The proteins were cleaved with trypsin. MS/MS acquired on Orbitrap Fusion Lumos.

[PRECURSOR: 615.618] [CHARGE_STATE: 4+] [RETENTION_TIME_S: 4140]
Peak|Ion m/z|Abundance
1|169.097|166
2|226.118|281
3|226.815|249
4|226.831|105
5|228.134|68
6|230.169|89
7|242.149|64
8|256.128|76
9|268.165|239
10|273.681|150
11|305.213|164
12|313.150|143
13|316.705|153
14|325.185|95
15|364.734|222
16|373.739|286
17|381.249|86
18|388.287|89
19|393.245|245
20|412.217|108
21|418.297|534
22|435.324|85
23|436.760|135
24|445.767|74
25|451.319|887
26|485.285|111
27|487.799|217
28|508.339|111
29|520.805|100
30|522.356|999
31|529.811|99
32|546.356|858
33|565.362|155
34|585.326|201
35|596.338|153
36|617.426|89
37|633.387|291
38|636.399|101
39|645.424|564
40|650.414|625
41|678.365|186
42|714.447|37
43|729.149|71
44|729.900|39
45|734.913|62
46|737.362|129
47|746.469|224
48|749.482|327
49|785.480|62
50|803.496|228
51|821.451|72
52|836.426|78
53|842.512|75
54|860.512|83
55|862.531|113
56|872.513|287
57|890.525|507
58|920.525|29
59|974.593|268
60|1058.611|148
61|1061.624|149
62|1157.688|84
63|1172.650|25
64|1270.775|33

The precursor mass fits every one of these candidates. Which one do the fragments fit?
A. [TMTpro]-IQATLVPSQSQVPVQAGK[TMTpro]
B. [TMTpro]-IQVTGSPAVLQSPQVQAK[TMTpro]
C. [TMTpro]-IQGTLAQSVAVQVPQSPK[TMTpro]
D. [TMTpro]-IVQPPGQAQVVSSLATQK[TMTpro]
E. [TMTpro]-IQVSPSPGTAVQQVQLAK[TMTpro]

[TMTpro]-IQVTGSPAVLQSPQVQAK[TMTpro], candidate B.

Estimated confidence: 99%
Annotated peaks: 522.356 is y2 | 451.319 is y1 | 546.356 is b2 | 650.414 is y3 | 645.424 is b3 | 418.297 is b1 | 890.525 is b6 | 749.482 is y4 | 633.387 is y3-17 | 872.513 is b6-18 | 226.118 is int PQ | 974.593 is y6 | 268.165 is int PAV | 803.496 is b5 | 746.469 is b4 | 487.799 is y6^2 | 169.097 is int PA | 305.213 is intact tag | 596.338 is int PAVLQS | 1061.624 is y7 | 1058.611 is b8 | 313.150 is int QSP | 862.531 is a6 | 412.217 is int SPQV | 325.185 is int PQV | 617.426 is a3 | 381.249 is int PAVL | 1157.688 is b9 | 860.512 is y5-17 | 256.128 is int SPA | 228.134 is int QV | 242.149 is int LQ | 1270.775 is b10 | 1172.650 is y8-17